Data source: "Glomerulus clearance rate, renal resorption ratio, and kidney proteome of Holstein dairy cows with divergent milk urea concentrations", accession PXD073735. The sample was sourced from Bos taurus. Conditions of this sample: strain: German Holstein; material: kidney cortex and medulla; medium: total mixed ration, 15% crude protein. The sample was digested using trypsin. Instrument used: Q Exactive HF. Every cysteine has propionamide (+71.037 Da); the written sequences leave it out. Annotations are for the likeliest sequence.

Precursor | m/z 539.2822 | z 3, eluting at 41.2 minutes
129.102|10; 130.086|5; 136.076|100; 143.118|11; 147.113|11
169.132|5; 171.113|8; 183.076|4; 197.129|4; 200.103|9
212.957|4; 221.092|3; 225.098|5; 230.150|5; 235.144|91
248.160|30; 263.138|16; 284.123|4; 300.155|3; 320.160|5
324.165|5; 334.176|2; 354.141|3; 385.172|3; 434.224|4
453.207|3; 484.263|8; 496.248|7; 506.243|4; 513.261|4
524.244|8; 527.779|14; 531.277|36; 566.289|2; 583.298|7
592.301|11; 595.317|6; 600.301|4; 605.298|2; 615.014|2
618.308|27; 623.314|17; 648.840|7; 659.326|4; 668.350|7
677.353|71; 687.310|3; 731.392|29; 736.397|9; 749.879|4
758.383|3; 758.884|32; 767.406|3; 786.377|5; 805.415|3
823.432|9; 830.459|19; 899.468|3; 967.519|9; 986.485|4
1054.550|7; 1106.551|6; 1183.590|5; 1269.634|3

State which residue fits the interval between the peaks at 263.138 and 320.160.
Difference 57.022, in line with glycine (G) (residue mass 57.021).

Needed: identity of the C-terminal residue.
Lysine (K)

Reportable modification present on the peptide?
No, none.

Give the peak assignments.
[(147.113, "y1 +K"), (248.160, "y2 +T"), (434.224, "y4 +GE"), (531.277, "y5 +P"), (618.308, "y6 +S"), (731.392, "y7 +L"), (830.459, "y8 +V"), (967.519, "y9 +H"), (484.263, "y9 2+"), (1054.550, "y10 +S"), (527.779, "y10 2+"), (1183.590, "y11 +E"), (592.301, "y11 2+"), (648.840, "y12 2+ +I"), (677.353, "y13 2+ +G"), (758.884, "y14 2+ +Y"), (263.138, "b2 +VY"), (320.160, "b3 +G"), (786.377, "b7"), (129.102, "y1-H2O"), (130.086, "y1-NH3"), (230.150, "y2-H2O"), (513.261, "y5-H2O"), (600.301, "y6-H2O"), (583.298, "y11-H2O 2+"), (668.350, "y13-H2O 2+"), (749.879, "y14-H2O 2+"), (235.144, "a2"), (758.383, "a7"), (143.118, "int GI-CO"), (171.113, "int GI"), (221.092, "int YG"), (225.098, "int SH"), (284.123, "int PGE"), (300.155, "int GIE"), (324.165, "int SHV"), (334.176, "int YGI"), (354.141, "int ESH"), (385.172, "int PGET"), (453.207, "int ESHV"), (136.076, "imm Y")]

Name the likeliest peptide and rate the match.
VYGIESHVLSPGETK
Reliability: 99%

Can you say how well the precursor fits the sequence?
The m/z should be 539.2824 in theory, so the error is -0.3 ppm.

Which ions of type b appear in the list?
b2, b3 and b7.